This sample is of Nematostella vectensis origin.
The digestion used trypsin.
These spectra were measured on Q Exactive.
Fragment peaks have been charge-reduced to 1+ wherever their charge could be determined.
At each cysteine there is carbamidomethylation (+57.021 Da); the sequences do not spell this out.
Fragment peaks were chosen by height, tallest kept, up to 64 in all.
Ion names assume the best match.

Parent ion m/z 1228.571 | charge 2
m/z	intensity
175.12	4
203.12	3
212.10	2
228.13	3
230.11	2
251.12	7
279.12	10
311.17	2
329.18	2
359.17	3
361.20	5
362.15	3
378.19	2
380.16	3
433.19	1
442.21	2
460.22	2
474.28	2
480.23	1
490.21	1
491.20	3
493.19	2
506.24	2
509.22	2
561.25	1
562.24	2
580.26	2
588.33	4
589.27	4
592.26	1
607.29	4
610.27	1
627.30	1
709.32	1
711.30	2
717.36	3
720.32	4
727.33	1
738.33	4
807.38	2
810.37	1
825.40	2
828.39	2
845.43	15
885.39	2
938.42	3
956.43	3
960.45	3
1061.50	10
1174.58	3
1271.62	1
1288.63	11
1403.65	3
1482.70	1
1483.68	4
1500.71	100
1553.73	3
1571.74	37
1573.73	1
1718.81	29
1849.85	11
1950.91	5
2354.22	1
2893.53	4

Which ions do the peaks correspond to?
175.12: y1
361.20: y2
474.28: y3
588.33: y4
717.36: y5
845.43: y6
960.45: y7
1061.50: y8
1174.58: y9
1288.63: y10
1403.65: y11
1500.71: y12
1571.74: y13
1718.81: y14
1849.85: y15
1950.91: y16
279.12: b2
378.19: b3
506.24: b4
607.29: b5
738.33: b6
885.39: b7
956.43: b8
828.39: y6-NH3
1482.70: y12-H2O
1483.68: y12-NH3
1553.73: y13-H2O
589.27: b5-H2O
720.32: b6-H2O
938.42: b8-H2O
251.12: a2
212.10: int(QT-H2O)
228.13: int(VQ)
230.11: int(QT)
311.17: int(VQT-H2O)
329.18: int(VQT)
359.17: int(MVQ)
362.15: int(TMF-H2O)
380.16: int(TMF)
460.22: int(MVQT)

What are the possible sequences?
  FMVQTMFAPDNITDQENLWR	almost certain

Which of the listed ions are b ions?
b2, b3, b4, b5, b6, b7 and b8.

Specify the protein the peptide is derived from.
MSP domain-containing protein (NEMVEDRAFT_v1g111113, A7SAN7), residues 88 to 107.

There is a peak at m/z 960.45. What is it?
For m/z 960.45, the assignment is y7: the last 7 residues (DQENLWR), charge 1+.

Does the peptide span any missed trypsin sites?
None present.